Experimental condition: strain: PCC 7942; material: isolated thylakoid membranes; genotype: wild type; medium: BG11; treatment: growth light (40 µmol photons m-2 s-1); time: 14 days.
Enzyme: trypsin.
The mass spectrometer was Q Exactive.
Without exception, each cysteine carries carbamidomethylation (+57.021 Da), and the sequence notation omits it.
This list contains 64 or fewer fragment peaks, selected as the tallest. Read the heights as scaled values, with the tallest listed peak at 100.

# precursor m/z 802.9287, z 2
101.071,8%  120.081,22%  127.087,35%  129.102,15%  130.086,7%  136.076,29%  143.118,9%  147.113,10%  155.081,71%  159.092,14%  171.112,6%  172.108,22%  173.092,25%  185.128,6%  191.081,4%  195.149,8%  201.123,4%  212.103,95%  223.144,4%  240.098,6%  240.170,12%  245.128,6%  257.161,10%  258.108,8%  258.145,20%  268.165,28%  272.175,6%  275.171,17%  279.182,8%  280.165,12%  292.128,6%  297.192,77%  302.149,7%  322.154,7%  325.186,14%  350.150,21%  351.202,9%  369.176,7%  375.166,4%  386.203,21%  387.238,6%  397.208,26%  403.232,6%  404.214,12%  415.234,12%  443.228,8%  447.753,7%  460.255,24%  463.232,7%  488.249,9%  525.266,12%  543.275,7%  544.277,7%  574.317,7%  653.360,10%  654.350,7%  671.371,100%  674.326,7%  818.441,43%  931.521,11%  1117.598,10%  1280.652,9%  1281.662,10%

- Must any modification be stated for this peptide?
  No, nothing to report.

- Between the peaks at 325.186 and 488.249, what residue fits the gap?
  gap=163.063; residue=tyrosine (Y); residue mass=163.063

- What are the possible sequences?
  1. GPGLYWIFPGIEQK | 0.99

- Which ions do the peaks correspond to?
  147.113 (y1) | 275.171 (y2) | 404.214 (y3) | 574.317 (y5) | 671.371 (y6) | 818.441 (y7) | 931.521 (y8) | 1117.598 (y9) | 155.081 (b2) | 212.103 (b3) | 325.186 (b4) | 488.249 (b5) | 674.326 (b6) | 129.102 (y1-H2O) | 130.086 (y1-NH3) | 257.161 (y2-H2O) | 258.145 (y2-NH3) | 386.203 (y3-H2O) | 653.360 (y6-H2O) | 654.350 (y6-NH3) | 127.087 (a2) | 297.192 (a4) | 460.255 (a5) | 143.118 (internal GL-CO) | 171.112 (internal GL) | 240.098 (internal EQ-H2O) | 245.128 (internal FP) | 258.108 (internal EQ) | 268.165 (internal PGL) | 302.149 (internal FPG) | 322.154 (internal YW-CO) | 350.150 (internal YW) | 397.208 (internal PGIE) | 415.234 (internal IFPG) | 463.232 (internal LYW) | 525.266 (internal PGIEQ) | 101.071 (Q immonium) | 120.081 (F immonium) | 136.076 (Y immonium) | 159.092 (W immonium)

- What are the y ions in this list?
  y1, y2, y3, y5, y6, y7, y8 and y9.

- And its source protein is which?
  SPFH domain, Band 7 family protein (Synpcc7942_2412, Q31KH7), residues 41 to 54; it is shared, with other genes numbering 1.